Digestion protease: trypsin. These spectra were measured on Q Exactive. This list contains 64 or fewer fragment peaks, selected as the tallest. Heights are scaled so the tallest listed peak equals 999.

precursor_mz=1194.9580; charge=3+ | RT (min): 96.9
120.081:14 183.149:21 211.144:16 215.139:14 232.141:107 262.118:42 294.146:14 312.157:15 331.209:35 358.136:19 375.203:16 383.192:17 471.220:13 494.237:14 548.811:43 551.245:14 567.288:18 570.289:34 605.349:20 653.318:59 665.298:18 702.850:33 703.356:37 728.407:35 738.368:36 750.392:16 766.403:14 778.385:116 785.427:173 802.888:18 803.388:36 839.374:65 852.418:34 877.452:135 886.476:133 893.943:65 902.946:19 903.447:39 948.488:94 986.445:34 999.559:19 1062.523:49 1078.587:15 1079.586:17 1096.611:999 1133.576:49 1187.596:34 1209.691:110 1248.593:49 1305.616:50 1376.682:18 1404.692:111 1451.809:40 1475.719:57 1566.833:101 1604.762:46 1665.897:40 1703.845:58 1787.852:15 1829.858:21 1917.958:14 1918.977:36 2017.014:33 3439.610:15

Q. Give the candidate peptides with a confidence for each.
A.
- HAGDLGNIVANADGVAEVTLVDNQIPLTGPNSVVGR, probability 99%

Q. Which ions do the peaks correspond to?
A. 232.141 (y2) | 331.209 (y3) | 728.407 (y7) | 785.427 (y8) | 886.476 (y9) | 999.559 (y10) | 1096.611 (y11) | 548.811 (y11++) | 1209.691 (y12) | 605.349 (y12++) | 1451.809 (y14) | 1566.833 (y15) | 1665.897 (y16) | 494.237 (b5) | 665.298 (b7) | 778.385 (b8) | 877.452 (b9) | 948.488 (b10) | 1062.523 (b11) | 1133.576 (b12) | 567.288 (b12++) | 1248.593 (b13) | 1305.616 (b14) | 653.318 (b14++) | 1404.692 (b15) | 702.850 (b15++) | 1475.719 (b16) | 738.368 (b16++) | 1604.762 (b17) | 802.888 (b17++) | 1703.845 (b18) | 852.418 (b18++) | 902.946 (b19++) | 1917.958 (b20) | 2017.014 (b21) | 1187.596 (b24++) | 1078.587 (y11-H2O) | 1079.586 (y11-NH3) | 1787.852 (b19-NH3) | 893.943 (b19-H2O++) | 750.392 (a8) | 183.149 (int IP-CO) | 211.144 (int IP) | 215.139 (int TL) | 358.136 (int DNQ) | 471.220 (int DNQI) | 703.356 (b15++ isotope) | 903.447 (b19++ isotope)
Likely interfering peptide: FNIVSPGADINLYFPYSESEK [z=2] - 262.118 (b2) | 375.203 (b3) | 839.374 (y7) | 986.445 (y8) | 1829.858 (y16)